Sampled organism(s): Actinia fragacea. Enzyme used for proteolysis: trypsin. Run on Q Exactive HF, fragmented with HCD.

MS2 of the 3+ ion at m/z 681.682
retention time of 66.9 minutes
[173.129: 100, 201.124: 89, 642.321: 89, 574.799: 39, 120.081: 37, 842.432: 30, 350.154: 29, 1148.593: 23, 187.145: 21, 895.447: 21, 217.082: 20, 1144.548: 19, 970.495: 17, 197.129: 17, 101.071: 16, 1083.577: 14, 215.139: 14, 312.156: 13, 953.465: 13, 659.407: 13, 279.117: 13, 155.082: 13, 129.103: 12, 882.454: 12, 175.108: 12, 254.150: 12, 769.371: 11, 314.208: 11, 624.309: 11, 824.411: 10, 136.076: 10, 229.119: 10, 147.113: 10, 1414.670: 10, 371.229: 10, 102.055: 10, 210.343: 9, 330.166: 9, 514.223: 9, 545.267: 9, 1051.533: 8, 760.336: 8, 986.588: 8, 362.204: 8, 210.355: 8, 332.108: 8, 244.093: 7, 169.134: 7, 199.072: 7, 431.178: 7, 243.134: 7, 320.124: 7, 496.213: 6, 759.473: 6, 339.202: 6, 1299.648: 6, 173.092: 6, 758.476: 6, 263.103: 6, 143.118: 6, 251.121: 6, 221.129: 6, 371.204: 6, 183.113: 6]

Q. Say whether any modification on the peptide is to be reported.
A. No modification to report.

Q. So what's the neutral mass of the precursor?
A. Taking the proton mass 1.00728 off the m/z and then multiplying by 3 gives 2042.024 Da.

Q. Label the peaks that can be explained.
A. y1 at 147.113, y3 at 371.204, y5 at 545.267, y6 at 642.321, y8 at 842.432, y9 at 970.495, y10 at 1083.577, y12 at 1299.648, y13 at 1414.670, b2 at 201.124, b3 at 314.208, y1-18 at 129.103, y6-18 at 624.309, y9-17 at 953.465, b2-18 at 183.113, a2 at 173.129, int. SE-18 at 199.072, int. EI-28 at 215.139, int. SE at 217.082, int. EV at 229.119, int. EI at 243.134, int. LSE-18 at 312.156, int. LSE at 330.166, int. DSE at 332.108, int. SEVD at 431.178, int. PSSSH at 496.213, imm Q at 101.071, imm E at 102.055

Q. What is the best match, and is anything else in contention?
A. SLLSEVDSEIQSLPSSSHK
Probability: 0.99